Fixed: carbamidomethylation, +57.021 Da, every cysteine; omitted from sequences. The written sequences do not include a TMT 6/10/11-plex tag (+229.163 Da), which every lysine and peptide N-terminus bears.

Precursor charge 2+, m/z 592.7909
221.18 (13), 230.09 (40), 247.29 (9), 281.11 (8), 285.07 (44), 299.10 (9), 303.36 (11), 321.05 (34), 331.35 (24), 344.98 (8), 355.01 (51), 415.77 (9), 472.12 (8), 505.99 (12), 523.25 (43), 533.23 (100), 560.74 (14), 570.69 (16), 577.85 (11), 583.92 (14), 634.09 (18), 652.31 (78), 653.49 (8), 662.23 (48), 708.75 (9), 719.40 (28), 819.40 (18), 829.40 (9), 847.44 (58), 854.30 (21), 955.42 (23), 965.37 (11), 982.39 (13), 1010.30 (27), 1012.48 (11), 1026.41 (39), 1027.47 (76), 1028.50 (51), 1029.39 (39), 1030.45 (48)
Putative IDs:
- TSDEGQYR | 0.99
Modified residues: only the fixed ones
Formula: C46[13C]4H78N13[15N]O19
Calculated mass: 1183.5672 Da
Explained intensity: 44%
Source protein: Butyrophilin-like protein 2 (Btnl2, O70355)
Residues: 333-340
Residues whose order the peaks leave open: S2-D3
Explained peaks: y(4) (523.25) | y(5) (652.31) | y(7) (854.30) | b(1) (331.35) | b(3) (533.23) | b(4) (662.23) | b(5) (719.40) | b(6) (847.44) | b(7) (1010.30) | b(6)-H2O (829.40) | a(1) (303.36) | a(6) (819.40) | precursor-H2O^2 (583.92) | y(5) isotope (653.49)

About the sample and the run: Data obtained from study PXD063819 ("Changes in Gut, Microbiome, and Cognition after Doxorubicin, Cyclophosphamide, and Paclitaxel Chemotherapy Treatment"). Source organism: Mus musculus. Digestion: trypsin. Measured on Orbitrap Eclipse. Low-resolution MS/MS; allow 0.5 m/z on fragment masses.